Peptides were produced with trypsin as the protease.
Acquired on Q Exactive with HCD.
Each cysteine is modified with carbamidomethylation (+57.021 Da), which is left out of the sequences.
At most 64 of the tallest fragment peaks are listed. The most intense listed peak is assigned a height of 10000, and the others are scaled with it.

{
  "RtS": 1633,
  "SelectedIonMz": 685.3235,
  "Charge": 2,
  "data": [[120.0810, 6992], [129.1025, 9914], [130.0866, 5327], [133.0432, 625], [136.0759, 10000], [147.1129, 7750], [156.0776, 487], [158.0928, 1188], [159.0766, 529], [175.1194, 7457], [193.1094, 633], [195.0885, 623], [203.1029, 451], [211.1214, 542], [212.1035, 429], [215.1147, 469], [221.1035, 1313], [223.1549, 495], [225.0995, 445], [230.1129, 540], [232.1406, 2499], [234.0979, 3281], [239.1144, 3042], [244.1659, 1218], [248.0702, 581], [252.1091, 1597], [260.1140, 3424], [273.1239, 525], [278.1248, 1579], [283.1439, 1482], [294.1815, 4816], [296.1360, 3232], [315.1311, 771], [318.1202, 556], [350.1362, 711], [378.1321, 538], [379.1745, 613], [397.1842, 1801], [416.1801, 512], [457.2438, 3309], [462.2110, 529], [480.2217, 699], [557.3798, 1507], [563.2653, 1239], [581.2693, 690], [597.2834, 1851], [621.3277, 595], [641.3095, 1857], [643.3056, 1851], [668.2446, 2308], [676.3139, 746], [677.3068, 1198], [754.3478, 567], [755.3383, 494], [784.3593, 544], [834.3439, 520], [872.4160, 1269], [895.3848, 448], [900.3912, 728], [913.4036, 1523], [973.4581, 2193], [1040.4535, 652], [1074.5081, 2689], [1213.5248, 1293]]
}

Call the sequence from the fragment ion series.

Given a precursor m/z of 685.3235 and a charge of 2+, the neutral mass equals 1368.632 Da.

y series, reading in from the C-terminus, initial value water plus a proton (19.018):
y1 147.1129: +128.0951 = K
y2 294.1815: +147.0686 = F
y3 457.2438: +163.0623 = Y
y ion 643.3056: +186.0618 = a gap that could be W, or A + D, or E + G
y ion 872.4160: +229.1104 = a gap that could be Q + T
y ion 973.4581: +101.0421 = T
y ion 1074.5081: +101.0500 = T
MH+ - last y ion: 295.13 = an unresolved gap

The b series is read from the N-terminus and starts from a proton (1.007):
b2 159.0766: +158.0693 = a gap that could be A + S, or G + T
b3 296.1360: +137.0594 = H
b4 397.1842: +101.0482 = T
b ion 784.3593: +387.1751 = an unresolved gap
b ion 913.4036: +129.0443 = E
Gap from the last b ion to MH+ - H2O: 438.23 = an unresolved gap

The complement of y 643.3056 lies 57.02 from b 784.3593: G

From these steps alone: <158.0693>HTT<229.1104>GEYFK.

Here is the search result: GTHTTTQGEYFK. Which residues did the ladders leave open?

GT accounts for the 158.0693 gap (calc. 158.069).
TQ accounts for the 229.1104 gap (calc. 229.106).
Peptide mass: 1368.631 Da (calculated).

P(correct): 99%
Explained peaks: F immonium = 120.0810, y1-H2O = 129.1025, y1-NH3 = 130.0866, Y immonium = 136.0759, y1 = 147.1129, b2 = 159.0766, internal TT = 203.1029, internal TH-CO = 211.1214, internal TQ-H2O = 212.1035, internal TH-H2O = 221.1035, internal TQ = 230.1129, internal TH = 239.1144, b3-H2O = 278.1248, y2 = 294.1815, b3 = 296.1360, internal QGE = 315.1311, internal GEY = 350.1362, b4-H2O = 379.1745, b4 = 397.1842, internal TQGE = 416.1801, y3 = 457.2438, b5-H2O = 480.2217, b6-H2O = 581.2693, y10-H2O 2+ = 597.2834, y5 = 643.3056, precursor-H2O 2+ = 676.3139, y6-NH3 = 754.3478, b8 = 784.3593, y7 = 872.4160, b9-H2O = 895.3848, b9 = 913.4036, y8 = 973.4581, y9 = 1074.5081